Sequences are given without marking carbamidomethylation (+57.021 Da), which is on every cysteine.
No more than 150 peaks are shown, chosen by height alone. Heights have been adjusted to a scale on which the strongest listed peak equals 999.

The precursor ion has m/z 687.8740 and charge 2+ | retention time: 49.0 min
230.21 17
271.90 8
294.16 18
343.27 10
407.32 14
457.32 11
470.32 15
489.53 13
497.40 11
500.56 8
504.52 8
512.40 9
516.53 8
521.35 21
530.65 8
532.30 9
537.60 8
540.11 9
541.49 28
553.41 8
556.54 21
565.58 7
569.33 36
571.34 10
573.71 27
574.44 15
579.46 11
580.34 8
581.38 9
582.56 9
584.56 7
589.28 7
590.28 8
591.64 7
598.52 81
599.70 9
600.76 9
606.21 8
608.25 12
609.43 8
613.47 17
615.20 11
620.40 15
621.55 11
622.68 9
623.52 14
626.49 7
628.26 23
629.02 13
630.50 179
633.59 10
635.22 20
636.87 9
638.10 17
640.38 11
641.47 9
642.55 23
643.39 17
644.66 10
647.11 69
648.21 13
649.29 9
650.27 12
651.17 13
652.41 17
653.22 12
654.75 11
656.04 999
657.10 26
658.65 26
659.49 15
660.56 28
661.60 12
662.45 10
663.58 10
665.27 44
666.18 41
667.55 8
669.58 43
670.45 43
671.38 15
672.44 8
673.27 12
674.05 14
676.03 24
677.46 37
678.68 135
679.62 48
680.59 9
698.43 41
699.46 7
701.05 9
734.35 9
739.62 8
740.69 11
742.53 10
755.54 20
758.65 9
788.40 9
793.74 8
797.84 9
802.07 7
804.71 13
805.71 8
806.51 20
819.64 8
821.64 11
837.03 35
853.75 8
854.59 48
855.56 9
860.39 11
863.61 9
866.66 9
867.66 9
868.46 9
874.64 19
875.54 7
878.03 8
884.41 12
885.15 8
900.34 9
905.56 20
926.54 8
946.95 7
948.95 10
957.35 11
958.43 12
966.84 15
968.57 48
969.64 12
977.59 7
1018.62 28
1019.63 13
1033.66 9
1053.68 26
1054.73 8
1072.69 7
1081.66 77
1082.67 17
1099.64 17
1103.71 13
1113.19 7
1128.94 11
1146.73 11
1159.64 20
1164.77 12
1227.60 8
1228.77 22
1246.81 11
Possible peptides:
- DRVVVEGVNIM[+15.9949]K: very high, 99%
Mods: oxidation on M11; Formula: C58H103N17O19S; Calculated mass: 1373.7337 Da; Error: -0.2 ppm; Intensity explained: 21%; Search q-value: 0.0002; Source protein: Large ribosomal subunit protein uL24 (rplX, A6QJ81); Precursor neutral mass: 1373.733 Da; Order not shown by the fragments: R2-V5
Peak labels: y(4) at 521.35, b(5) at 569.33, y(11)(2+) at 630.50, y(6) at 677.46, precursor-18(2+) at 678.68, b(6) at 698.43, b(6) M+1 at 699.46, b(7) at 755.54, y(7) at 806.51, b(8) at 854.59, b(8) M+1 at 855.56, b(9) at 968.57, b(9) M+1 at 969.64, a(10) at 1053.68, b(10) at 1081.66, b(10) M+1 at 1082.67, b(11) at 1228.77

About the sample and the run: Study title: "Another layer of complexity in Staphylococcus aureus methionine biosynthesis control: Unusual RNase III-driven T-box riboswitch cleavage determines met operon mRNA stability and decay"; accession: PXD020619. Taxonomy: Staphylococcus aureus subsp. aureus str. Newman. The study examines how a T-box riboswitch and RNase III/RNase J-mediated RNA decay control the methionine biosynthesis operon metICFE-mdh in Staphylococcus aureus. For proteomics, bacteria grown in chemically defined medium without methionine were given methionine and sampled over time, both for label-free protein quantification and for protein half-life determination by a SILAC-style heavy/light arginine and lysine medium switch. Sample conditions: strain: Newman; material: cells; medium: chemically defined medium without methionine; treatment: methionine addition after methionine deprivation; dose: 10 mM methionine; time: 60 min after methionine addition; method: Orbitrap Elite, label-free. The sample was digested using trypsin. The technique used to fragment the peptides was CID. Fragment masses are of low resolution, good to about 0.5 m/z.